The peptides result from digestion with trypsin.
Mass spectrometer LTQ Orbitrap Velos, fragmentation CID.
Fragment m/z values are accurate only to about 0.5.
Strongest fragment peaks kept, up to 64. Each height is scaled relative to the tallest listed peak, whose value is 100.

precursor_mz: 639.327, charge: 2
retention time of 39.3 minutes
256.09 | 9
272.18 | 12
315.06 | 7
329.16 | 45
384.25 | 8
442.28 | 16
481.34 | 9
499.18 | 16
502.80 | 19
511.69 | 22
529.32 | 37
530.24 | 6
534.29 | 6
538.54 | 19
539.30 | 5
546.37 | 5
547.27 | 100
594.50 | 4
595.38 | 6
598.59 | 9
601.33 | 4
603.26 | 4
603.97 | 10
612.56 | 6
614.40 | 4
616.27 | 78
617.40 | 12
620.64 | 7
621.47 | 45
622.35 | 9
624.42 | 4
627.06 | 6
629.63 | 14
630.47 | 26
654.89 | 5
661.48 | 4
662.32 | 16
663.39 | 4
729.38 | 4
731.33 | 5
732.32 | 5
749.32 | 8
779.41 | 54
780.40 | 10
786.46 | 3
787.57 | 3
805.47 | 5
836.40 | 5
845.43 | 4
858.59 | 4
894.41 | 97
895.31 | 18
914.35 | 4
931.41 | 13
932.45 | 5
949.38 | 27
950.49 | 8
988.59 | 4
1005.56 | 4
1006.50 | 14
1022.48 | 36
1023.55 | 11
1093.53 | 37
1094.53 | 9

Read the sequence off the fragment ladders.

With a charge of 2+, the precursor at m/z 639.327 amounts to 1276.639 Da as a neutral molecule.

In the y series, reading runs from the C-terminus and begins at water plus a proton (19.018):
y2 272.18: +253.16 = a mass that would fit P + R
y3 329.16: +56.98 = G
y4 442.28: +113.12 = L/I
y5 529.32: +87.04 = S
y6 616.27: +86.95 = S
y7 779.41: +163.14 = Y
y8 894.41: +115.00 = D
y9 1022.48: +128.07 = K/Q
y10 1093.53: +71.05 = A
Spacing between the final y ion and MH+: 184.12 = a mass that would fit A + L/I, or P + S

The b-ion series, read from the N-terminus, with a start of 1.007 (one proton):
b 256.09: +255.08 = a mass that would fit R + V
b 384.25: +128.16 = K/Q
b 499.18: +114.93 = D
b 662.32: +163.14 = Y
b 749.32: +87.00 = S
b 836.40: +87.08 = S
b 949.38: +112.98 = L/I
b 1006.50: +57.12 = G
From the final b ion to the whole peptide (MH+ minus water): 253.14 = a mass that would fit P + R

Putting the steps together: {184.12}A(K/Q)DYSSLG{253.16}. This is not a full sequence. Mass does not tell L from I, so L stands for either.

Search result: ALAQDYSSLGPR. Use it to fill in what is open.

AL accounts for the 184.12 gap (calc. 184.121).
PR accounts for the 253.16 gap (calc. 253.154).
Its calculated mass is 1276.641 Da, and the precursor gives 1276.639.

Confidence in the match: confident
What each peak is:
256.09  b3
272.18  y2
329.16  y3
384.25  b4
442.28  y4
481.34  b5-H2O
499.18  b5
502.80  y9-H2O(2+)
511.69  y9(2+)
529.32  y5
530.24  y5 M+1
547.27  y10(2+)
603.97  y11(2+)
616.27  y6
617.40  y6 M+1
630.47  p-H2O(2+)
662.32  b6
663.39  b6 M+1
731.33  b7-H2O
749.32  b7
779.41  y7
780.40  y7 M+1
836.40  b8
894.41  y8
895.31  y8 M+1
931.41  b9-H2O
949.38  b9
950.49  b9 M+1
988.59  b10-H2O
1005.56  y9-NH3
1006.50  b10
1022.48  y9
1023.55  y9 M+1
1093.53  y10
1094.53  y10 M+1